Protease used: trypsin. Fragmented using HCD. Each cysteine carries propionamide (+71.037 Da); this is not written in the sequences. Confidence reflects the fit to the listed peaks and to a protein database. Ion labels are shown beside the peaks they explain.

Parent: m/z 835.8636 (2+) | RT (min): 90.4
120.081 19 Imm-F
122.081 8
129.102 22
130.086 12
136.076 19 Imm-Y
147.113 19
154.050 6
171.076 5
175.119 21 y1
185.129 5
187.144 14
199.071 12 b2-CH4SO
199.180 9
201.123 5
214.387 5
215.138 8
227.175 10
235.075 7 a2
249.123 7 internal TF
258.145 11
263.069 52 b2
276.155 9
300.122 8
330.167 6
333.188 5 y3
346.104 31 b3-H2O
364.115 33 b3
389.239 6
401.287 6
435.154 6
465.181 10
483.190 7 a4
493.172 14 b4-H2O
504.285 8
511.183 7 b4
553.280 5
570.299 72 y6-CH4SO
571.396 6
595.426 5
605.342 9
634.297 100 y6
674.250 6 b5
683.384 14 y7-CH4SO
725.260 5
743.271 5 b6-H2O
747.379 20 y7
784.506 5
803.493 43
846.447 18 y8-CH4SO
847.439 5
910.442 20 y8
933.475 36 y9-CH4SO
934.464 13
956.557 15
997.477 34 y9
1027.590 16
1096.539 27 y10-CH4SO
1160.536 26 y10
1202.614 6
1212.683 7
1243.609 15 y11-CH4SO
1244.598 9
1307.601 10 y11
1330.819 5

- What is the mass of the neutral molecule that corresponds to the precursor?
  A neutral mass of 1669.713 Da follows from (m/z − 1.00728) × 2.

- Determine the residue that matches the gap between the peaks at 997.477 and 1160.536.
  gap=163.059; residue=tyrosine (Y); residue mass=163.063

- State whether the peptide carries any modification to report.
  Yes, as follows: oxidation on M1 and oxidation on M11.

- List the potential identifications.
  M[Oxidation]DTFYSYIPGM[Oxidation]ASR
Chance of being right: 99%
Likely co-fragmented peptide: TLDEGQAGDNVGILIR, charge 2, m/z 835.94; its peaks: b2 215.138, b3 330.167, y3 401.287, y7 784.506, y10 1027.590